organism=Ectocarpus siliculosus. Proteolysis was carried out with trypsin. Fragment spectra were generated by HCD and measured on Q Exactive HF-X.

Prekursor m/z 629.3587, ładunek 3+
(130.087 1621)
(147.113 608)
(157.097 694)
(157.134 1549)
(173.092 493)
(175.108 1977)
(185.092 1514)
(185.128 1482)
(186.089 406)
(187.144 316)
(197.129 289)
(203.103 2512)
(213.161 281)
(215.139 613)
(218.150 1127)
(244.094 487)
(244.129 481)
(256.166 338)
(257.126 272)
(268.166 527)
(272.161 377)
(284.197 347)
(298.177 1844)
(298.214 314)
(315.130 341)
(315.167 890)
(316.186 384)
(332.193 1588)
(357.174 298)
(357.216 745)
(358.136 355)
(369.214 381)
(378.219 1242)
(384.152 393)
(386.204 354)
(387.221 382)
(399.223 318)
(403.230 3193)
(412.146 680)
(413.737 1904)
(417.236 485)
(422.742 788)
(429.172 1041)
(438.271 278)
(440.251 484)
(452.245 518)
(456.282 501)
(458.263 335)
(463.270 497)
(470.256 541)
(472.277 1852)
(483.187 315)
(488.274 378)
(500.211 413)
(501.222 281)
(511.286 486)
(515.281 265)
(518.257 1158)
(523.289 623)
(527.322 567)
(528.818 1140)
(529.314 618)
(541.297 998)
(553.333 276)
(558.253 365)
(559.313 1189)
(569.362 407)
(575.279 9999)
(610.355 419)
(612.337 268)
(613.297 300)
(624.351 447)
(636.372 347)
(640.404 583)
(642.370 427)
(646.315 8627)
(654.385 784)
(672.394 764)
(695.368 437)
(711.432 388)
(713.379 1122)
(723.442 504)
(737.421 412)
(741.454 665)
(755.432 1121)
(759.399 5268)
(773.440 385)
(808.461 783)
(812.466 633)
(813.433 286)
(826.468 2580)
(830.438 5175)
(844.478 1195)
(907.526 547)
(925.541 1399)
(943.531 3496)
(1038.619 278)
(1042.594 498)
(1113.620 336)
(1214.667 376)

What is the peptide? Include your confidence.
TTLTAAITAVLALAGDANAK
How sure: confident
Runners-up: none close

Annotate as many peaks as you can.
mz,ion
147.113,y1
218.150,y2
332.193,y3
403.230,y4
518.257,y5
575.279,y6
646.315,y7
759.399,y8
830.438,y9
1042.594,y11
1113.620,y12
1214.667,y13
203.103,b2
316.186,b3
417.236,b4
488.274,b5
559.313,b6
672.394,b7
773.440,b8
844.478,b9
130.087,y1-NH3
315.167,y3-NH3
386.204,y4-NH3
558.253,y6-NH3
185.092,b2-H2O
298.177,b3-H2O
399.223,b4-H2O
470.256,b5-H2O
541.297,b6-H2O
654.385,b7-H2O
755.432,b8-H2O
826.468,b9-H2O
925.541,b10-H2O
1038.619,b11-H2O
175.108,a2
943.531,parent^2
157.134,internal AI-CO
173.092,internal TA
185.128,internal AI
186.089,internal AN
187.144,internal TL-CO
197.129,internal TL-H2O
213.161,internal VL
215.139,internal TL
244.094,internal AGD
244.129,internal TAA
256.166,internal AAI
257.126,internal ANA
272.161,internal TAV
284.197,internal AVL
298.214,internal LAL
315.130,internal AGDA
357.174,internal LAGD
357.216,internal LTAA
358.136,internal GDAN

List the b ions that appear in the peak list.
b2, b3, b4, b5, b6, b7, b8 and b9.

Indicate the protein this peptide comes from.
Elongation factor Tu, chloroplastic (tufA, D1J725), residues 26 to 45.

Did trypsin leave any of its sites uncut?
None were missed.

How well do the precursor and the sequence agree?
That is an error of +1.2 ppm, since the calculated m/z is 629.3580.